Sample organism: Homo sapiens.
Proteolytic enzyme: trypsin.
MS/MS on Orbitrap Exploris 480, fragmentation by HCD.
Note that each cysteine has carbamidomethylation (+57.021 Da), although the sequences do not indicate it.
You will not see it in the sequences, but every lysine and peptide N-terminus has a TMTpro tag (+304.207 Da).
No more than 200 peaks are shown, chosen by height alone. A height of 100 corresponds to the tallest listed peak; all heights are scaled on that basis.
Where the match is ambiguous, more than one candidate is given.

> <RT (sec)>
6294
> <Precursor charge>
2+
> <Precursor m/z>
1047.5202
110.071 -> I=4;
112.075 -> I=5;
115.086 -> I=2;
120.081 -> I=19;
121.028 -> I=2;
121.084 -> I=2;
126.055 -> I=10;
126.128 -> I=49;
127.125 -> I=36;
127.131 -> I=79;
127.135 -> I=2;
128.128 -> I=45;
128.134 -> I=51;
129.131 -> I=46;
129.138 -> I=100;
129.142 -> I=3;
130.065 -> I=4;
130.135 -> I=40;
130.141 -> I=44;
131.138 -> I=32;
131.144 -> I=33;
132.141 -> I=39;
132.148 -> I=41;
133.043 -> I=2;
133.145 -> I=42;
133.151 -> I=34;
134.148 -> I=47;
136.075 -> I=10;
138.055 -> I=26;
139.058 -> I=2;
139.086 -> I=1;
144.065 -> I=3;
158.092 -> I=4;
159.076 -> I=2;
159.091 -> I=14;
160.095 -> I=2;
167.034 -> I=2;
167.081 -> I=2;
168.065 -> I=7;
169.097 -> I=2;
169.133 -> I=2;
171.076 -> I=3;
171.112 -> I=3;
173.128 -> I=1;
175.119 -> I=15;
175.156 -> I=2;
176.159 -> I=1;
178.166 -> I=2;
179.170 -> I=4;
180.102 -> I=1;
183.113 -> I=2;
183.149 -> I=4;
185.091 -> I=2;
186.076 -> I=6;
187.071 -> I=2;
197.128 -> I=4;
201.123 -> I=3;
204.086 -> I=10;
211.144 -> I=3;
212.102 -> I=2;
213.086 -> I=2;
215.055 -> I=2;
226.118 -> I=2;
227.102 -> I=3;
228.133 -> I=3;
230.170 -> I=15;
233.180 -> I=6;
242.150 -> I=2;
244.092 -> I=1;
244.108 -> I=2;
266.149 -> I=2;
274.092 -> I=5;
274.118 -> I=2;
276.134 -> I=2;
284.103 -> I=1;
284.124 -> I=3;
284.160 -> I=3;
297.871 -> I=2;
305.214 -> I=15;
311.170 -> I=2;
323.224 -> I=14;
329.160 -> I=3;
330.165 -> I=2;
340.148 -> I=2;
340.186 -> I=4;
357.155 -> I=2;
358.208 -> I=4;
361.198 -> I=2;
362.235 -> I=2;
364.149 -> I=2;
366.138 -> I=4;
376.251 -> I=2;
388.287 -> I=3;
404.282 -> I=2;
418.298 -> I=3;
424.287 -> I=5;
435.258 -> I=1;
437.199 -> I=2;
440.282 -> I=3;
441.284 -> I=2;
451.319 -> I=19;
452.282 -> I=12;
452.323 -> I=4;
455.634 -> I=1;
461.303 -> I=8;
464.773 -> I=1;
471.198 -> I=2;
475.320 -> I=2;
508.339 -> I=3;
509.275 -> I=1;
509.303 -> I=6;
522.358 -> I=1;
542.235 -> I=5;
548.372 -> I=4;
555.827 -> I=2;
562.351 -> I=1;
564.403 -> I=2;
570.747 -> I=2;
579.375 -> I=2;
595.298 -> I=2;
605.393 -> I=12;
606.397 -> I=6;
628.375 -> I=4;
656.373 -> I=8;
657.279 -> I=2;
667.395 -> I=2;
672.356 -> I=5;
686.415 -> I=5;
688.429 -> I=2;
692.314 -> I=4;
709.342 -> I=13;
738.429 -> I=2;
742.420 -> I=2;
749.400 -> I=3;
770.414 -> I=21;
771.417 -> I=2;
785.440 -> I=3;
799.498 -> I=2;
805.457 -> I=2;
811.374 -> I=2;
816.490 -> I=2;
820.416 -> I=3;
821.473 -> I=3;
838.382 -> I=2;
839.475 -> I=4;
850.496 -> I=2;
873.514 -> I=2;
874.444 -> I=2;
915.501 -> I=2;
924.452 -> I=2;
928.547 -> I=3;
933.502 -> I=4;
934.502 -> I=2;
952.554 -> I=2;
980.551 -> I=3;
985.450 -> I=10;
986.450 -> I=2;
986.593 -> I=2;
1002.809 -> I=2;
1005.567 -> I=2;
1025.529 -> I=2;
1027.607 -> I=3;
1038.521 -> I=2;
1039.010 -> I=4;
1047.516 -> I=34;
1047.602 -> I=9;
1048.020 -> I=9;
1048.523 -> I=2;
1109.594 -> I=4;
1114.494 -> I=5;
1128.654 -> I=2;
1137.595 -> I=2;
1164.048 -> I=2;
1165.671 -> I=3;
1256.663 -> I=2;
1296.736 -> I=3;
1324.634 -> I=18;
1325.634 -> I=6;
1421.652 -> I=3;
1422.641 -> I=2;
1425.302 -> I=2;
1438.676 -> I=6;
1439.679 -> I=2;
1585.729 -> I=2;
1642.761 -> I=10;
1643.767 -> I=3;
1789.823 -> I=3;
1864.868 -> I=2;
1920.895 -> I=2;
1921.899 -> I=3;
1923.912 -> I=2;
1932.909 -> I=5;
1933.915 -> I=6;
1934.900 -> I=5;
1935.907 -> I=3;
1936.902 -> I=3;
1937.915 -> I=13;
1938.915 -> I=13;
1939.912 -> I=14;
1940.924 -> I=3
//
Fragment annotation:
175.119  y1 +R
361.198  y2 +W
595.298  y4 +FS
709.342  y5 +N
838.382  y6 +E
985.450  y7 +F
1114.494  y8 +E
1324.634  y10 +PL
1438.676  y11 +N
1585.729  y12 +F
1642.761  y13 +G
452.282  b1 +F
509.303  b2 +G
656.373  b3 +F
770.414  b4 +N
980.551  b6 +PL
1109.594  b7 +E
1256.663  b8 +F
158.092  y1-NH3
692.314  y5-NH3
1421.652  y11-NH3
424.287  a1
628.375  a3
742.420  a4
952.554  a6
1038.521  prec-H2O²⁺
1039.010  prec-NH3²⁺
1047.516  prec²⁺
340.186  internal PLE
120.081  imm. F
159.091  imm. W
305.214  cleaved tag
126.128  reporter
127.125  reporter
127.131  reporter
127.135  reporter
128.128  reporter
128.134  reporter
129.131  reporter
129.138  reporter
129.142  reporter
130.135  reporter
130.141  reporter
131.138  reporter
131.144  reporter
132.141  reporter
132.148  reporter
133.145  reporter
133.151  reporter
134.148  reporter
121.084  imm. F iso1
160.095  imm. W iso1
771.417  b4 iso1
986.450  y7 iso1
1048.020  prec²⁺ iso1
1048.523  prec²⁺ iso2
1325.634  y10 iso1
1439.679  y11 iso1
1643.767  y13 iso1
Sequence: FGFNPLEFENFSWR
Assignment confidence: very high
Lower-ranked matches: none
Modifications: only the fixed ones
Elemental formula: C95[13C]7H137N21[15N]2O25
Mass error: -3.5 ppm
Share of listed intensity explained: 68%
Cleavages seen: 11 of 13
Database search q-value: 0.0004
Order taken from the database: P5-L6, F11-S12